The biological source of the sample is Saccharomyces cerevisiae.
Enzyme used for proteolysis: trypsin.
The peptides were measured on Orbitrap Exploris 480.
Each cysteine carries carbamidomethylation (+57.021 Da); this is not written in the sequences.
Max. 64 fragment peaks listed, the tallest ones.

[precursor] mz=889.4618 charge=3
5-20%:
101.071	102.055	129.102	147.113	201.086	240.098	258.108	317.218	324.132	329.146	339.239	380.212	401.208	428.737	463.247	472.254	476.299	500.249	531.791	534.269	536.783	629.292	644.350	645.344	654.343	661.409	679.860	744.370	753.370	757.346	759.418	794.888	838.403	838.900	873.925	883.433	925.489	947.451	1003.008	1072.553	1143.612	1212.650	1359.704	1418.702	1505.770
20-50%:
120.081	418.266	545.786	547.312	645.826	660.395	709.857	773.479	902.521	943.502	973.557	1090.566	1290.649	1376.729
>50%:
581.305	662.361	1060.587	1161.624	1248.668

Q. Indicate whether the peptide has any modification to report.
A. No.

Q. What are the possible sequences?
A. KPIHADPPSFAEQSTSAEILETGIK (almost certain)

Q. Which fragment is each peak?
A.
| m/z | ion |
|---|---|
| 101.07 | immonium Q |
| 102.06 | immonium E |
| 120.08 | immonium F |
| 129.10 | y1-H2O |
| 147.11 | y1 |
| 201.09 | AE internal |
| 240.10 | EQ-H2O internal |
| 258.11 | EQ internal |
| 317.22 | y3 |
| 324.13 | HAD internal |
| 329.15 | AEQ internal |
| 339.24 | b3 |
| 380.21 | b7 2+ |
| 418.27 | y4 |
| 428.74 | b8 2+ |
| 463.25 | b9-H2O 2+ |
| 472.25 | b9 2+ |
| 476.30 | b4 |
| 500.25 | PPSFA internal |
| 534.27 | PIHAD internal |
| 536.78 | b10-H2O 2+ |
| 545.79 | b10 2+ |
| 547.31 | y5 |
| 581.31 | b11 2+ |
| 629.29 | PPSFAE internal |
| 644.35 | b6-H2O |
| 645.83 | b12 2+ |
| 660.40 | y6 |
| 662.36 | b6 |
| 679.86 | y13-H2O 2+ |
| 709.86 | b13 2+ |
| 744.37 | b14-H2O 2+ |
| 753.37 | b14 2+ |
| 759.42 | b7 |
| 773.48 | y7 |
| 794.89 | b15-H2O 2+ |
| 838.40 | b16-H2O 2+ |
| 838.90 | b16-NH3 2+ |
| 873.93 | b17-H2O 2+ |
| 902.52 | y8 |
| 925.49 | b9-H2O |
| 943.50 | b9 |
| 947.45 | b18 2+ |
| 973.56 | y9 |
| 1003.01 | y19 2+ |
| 1060.59 | y10 |
| 1072.55 | b10-H2O |
| 1090.57 | b10 |
| 1248.67 | y12 |
| 1290.65 | b12 |
| 1359.70 | y13-NH3 |
| 1376.73 | y13 |
| 1418.70 | b13 |
| 1505.77 | y14 |

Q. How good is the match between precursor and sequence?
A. The calculated m/z comes out at 889.4606, for an error of +1.4 ppm.